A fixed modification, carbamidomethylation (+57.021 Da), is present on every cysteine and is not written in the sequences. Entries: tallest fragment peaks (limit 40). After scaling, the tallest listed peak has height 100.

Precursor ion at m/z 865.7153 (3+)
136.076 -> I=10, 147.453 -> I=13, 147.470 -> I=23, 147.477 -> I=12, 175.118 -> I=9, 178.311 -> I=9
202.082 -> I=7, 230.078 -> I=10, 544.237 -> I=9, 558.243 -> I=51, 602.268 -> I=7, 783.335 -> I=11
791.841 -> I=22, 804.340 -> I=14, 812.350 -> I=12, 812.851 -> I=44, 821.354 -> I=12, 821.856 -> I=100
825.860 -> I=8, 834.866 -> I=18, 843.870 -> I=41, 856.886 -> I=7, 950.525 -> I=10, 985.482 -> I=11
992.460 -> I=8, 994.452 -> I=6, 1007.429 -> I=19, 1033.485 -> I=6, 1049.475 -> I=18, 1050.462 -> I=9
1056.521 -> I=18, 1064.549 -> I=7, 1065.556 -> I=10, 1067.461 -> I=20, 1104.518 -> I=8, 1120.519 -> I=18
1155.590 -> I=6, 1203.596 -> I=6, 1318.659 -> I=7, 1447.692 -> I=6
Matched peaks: none
Top candidate: no peptide assigned
Measured neutral mass: 2594.124 Da

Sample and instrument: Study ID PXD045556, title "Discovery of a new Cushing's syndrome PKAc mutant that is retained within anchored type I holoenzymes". Species in the dataset: Escherichia coli and Homo sapiens.